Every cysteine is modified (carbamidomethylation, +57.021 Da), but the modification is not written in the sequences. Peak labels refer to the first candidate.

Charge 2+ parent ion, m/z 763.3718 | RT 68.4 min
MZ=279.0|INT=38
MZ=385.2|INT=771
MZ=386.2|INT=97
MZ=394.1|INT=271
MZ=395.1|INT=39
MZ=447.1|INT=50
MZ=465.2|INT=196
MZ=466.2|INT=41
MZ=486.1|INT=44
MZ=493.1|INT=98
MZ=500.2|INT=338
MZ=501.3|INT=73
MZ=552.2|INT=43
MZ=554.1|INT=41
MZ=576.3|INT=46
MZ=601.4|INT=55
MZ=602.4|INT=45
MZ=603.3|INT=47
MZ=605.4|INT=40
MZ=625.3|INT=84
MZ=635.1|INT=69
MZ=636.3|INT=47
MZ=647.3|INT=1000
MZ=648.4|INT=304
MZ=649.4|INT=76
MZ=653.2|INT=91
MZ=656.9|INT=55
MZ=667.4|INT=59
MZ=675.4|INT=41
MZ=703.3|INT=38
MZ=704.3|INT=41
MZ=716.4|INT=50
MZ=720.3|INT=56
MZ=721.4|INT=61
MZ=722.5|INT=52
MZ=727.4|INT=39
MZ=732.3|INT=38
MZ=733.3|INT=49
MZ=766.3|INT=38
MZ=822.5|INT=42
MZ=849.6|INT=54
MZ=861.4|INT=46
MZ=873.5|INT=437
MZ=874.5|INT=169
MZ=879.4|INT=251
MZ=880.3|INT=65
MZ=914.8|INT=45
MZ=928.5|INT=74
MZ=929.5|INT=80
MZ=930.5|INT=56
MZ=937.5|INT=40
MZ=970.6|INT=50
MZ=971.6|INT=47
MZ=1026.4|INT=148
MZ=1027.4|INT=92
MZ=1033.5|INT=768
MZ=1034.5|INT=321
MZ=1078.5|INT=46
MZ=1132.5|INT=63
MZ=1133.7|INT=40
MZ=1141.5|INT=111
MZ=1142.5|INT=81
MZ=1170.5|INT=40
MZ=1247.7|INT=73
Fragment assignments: 385.2 is y3 +PLR, 500.2 is y4 +D, 647.3 is y5 +F, 873.5 is y7 +II, 1033.5 is y8 +C, 1132.5 is y9 +V, 1247.7 is y10 +D, 279.0 is b2 +YD, 394.1 is b3 +D, 493.1 is b4 +V, 653.2 is b5 +C, 766.3 is b6 +I, 879.4 is b7 +I, 1026.4 is b8 +F, 1141.5 is b9 +D, 635.1 is b5-H2O, 861.4 is b7-H2O, 465.2 is a4, 625.3 is a5, 386.2 is y3 isotope, 395.1 is b3 isotope, 501.3 is y4 isotope, 648.4 is y5 isotope, 874.5 is y7 isotope, 880.3 is b7 isotope, 1027.4 is b8 isotope, 1034.5 is y8 isotope, 1133.7 is y9 isotope, 1142.5 is b9 isotope
What it could be: {"YDDVCIIFDPLR": "firm, 99%"}
Mods: only the fixed ones; Chemical formula: C69H104N16O21S; Calculated mass: 1524.7283 Da; Mass error: +0.5 ppm; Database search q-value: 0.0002

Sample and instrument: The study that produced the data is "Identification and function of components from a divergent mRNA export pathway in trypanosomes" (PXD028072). Origin (species): Trypanosoma cruzi Dm28c. Experimental condition: strain: Dm28c; genotype: wild type. The protease used was trypsin. For these measurements the instrument was LTQ Orbitrap XL ETD. Fragment tolerance: 0.5 m/z.